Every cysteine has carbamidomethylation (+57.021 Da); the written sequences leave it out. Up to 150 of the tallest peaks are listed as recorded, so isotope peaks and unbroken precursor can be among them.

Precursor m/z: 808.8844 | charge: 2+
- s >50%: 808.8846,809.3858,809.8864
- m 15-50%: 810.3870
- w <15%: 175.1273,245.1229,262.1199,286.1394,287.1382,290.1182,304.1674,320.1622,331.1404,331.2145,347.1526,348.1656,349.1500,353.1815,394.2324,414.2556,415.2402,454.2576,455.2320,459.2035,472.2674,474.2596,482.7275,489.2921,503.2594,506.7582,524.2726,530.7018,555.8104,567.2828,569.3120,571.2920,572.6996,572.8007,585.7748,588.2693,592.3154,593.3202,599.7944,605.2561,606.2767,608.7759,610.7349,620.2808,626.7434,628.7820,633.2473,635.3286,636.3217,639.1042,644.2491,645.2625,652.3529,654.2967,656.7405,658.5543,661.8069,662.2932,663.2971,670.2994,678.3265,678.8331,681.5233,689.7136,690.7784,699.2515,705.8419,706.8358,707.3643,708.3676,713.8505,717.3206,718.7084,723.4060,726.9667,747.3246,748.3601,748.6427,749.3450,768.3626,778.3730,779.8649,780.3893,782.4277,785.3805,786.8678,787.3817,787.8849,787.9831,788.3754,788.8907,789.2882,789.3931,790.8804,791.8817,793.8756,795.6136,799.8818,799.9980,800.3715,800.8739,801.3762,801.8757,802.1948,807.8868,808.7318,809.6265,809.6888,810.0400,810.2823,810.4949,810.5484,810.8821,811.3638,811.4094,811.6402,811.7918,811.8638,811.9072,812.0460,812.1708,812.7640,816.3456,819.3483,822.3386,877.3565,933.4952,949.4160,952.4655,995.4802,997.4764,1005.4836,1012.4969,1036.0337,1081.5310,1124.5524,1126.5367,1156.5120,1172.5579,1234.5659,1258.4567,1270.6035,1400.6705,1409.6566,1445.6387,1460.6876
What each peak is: 331.21 -> y2 +RR, 489.29 -> y4 +GT, 652.35 -> y5 +Y, 1012.50 -> y9, 506.76 -> y9++, 678.33 -> y12++ +SQQ, 713.85 -> y13++ +A, 262.12 -> b2 +(carb)-FA, 349.15 -> b3 +S, 605.26 -> b5 +QQ, 662.29 -> b6 +G, 414.26 -> y3-H2O, 415.24 -> y3-NH3, 472.27 -> y4-NH3, 635.33 -> y5-NH3, 995.48 -> y9-NH3, 1409.66 -> y13-NH3, 331.14 -> b3-H2O, 459.20 -> b4-H2O, 645.26 -> b6-NH3, 877.36 -> b8-NH3, 799.88 -> prec-H2O++, 800.37 -> prec-NH3++, 808.88 -> prec++, 290.12 -> int GMT, 663.30 -> b6 iso1, 678.83 -> y12++ iso1, 800.87 -> prec-NH3++ iso1, 801.38 -> prec-NH3++ iso2, 801.88 -> prec-NH3++ iso3, 809.39 -> prec++ iso1, 809.89 -> prec++ iso2, 810.39 -> prec++ iso3
Plausible peptides:
1) (carb)-FASQQGMTAYGTRR, probable, 85%
Theoretical neutral mass: 1615.7525 Da
Error: +1.1 ppm
Intensity explained: 75%
Cleavages seen: 8 of 13
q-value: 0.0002
Neutral mass: 1615.754 Da
Order not fixed by the main ion series: M7-A9, G11-T12

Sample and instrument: The sample originates from Ovis aries. The digest was prepared with trypsin. Run on timsTOF Pro.